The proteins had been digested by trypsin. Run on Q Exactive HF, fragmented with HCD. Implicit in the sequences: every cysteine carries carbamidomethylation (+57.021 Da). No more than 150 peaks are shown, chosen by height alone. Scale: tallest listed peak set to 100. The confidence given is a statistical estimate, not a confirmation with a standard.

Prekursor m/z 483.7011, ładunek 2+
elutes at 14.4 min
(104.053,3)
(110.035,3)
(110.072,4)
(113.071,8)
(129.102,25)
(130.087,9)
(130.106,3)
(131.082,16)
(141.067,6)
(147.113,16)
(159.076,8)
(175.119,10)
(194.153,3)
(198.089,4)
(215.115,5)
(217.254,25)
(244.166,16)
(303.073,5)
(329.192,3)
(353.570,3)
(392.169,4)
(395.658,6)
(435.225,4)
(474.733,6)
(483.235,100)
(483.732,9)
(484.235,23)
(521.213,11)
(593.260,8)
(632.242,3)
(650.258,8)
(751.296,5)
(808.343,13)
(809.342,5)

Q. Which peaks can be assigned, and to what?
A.
175.119	y1
392.169	y3
521.213	y4
650.258	y5
751.296	y6
159.076	b2
215.115	y2-NH3
632.242	y5-H2O
395.658	y7-H2O^2
141.067	b2-H2O
198.089	b3-H2O
131.082	a2

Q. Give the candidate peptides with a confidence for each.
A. GTGTEECGR (prob. 99%)

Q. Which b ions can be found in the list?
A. b2.

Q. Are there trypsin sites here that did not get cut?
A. No.

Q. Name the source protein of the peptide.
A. Metabotropic glutamate receptor 3 (GRM3, Q14832), residues 51 to 59.